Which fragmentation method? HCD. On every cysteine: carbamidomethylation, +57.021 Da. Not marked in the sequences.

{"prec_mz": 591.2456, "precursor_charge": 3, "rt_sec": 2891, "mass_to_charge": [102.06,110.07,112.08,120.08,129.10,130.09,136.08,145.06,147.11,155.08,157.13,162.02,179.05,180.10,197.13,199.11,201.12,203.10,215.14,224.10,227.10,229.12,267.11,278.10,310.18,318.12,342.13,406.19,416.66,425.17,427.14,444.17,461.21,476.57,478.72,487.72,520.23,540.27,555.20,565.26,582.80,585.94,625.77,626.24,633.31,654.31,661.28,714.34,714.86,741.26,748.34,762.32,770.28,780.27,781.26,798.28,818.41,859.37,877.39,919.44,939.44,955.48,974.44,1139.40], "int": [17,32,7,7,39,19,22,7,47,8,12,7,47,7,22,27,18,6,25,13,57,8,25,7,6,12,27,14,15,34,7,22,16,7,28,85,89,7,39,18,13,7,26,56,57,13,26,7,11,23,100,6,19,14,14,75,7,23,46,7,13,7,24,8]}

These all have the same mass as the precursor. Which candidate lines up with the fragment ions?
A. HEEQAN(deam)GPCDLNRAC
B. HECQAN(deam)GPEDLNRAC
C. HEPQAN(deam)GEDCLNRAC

B, which is HECQAN(deam)GPEDLNRAC.

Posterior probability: 99%
Fragment ions: {"102.06": "E immonium", "110.07": "H immonium", "155.08": "int GP", "179.05": "y(1)+", "199.11": "int PE-CO", "201.12": "int DL-CO", "227.10": "int PE", "229.12": "int DL", "267.11": "b(2)+", "278.10": "b(4)++", "342.13": "int PED", "406.19": "y(3)+", "427.14": "b(3)+", "478.72": "y(8)-H2O++", "487.72": "y(8)++", "520.23": "y(4)+", "555.20": "b(4)+", "626.24": "b(5)+", "633.31": "y(5)+", "741.26": "b(6)+", "748.34": "y(6)+", "780.27": "b(7)-H2O+", "781.26": "b(7)-NH3+", "798.28": "b(7)+", "859.37": "y(7)-H2O+", "877.39": "y(7)+", "974.44": "y(8)+", "1139.40": "b(10)+"}